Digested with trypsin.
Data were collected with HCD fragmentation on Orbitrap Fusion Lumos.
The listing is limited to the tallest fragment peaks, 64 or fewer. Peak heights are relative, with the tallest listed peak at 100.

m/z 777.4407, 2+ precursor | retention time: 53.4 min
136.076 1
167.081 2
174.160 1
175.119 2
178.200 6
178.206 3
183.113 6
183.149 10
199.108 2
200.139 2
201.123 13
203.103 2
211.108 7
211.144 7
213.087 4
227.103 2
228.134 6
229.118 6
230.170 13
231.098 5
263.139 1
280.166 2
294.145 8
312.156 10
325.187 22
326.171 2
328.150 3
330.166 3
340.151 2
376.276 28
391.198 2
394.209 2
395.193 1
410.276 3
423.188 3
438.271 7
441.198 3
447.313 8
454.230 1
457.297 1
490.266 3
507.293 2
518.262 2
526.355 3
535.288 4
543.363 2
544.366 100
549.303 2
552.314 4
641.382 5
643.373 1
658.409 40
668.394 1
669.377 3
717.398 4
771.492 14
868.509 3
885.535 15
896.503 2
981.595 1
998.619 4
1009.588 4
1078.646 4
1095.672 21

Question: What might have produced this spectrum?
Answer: {"EVTEPLNLNPAK[+229.1629]": "confident, 99%"}

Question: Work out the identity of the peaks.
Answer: 544.37 -> y3; 658.41 -> y4; 376.28 -> y1; 325.19 -> internal PLN; 1095.67 -> y8; 885.54 -> y6; 771.49 -> y5; 201.12 -> a2; 230.17 -> tag ion; 312.16 -> b3-H2O; 183.15 -> internal PL-CO; 447.31 -> y2; 211.14 -> internal PL; 438.27 -> internal PLNL; 211.11 -> b2-H2O; 229.12 -> b2; 228.13 -> internal LN; 641.38 -> y4-NH3; 231.10 -> internal TE; 552.31 -> internal PLNLN; 998.62 -> y7; 1078.65 -> y8-NH3; 213.09 -> internal TE-H2O; 330.17 -> b3; 526.36 -> y3-H2O; 868.51 -> y6-NH3; 328.15 -> internal TEP; 441.20 -> b4-H2O; 227.10 -> internal EP; 200.14 -> internal LN-CO; 203.10 -> internal TE-CO; 199.11 -> internal EP-CO; 981.60 -> y7-NH3; 454.23 -> internal EPLN

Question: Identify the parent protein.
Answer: N-acylneuraminate cytidylyltransferase (Cmas, Q99KK2), residues 187 to 198.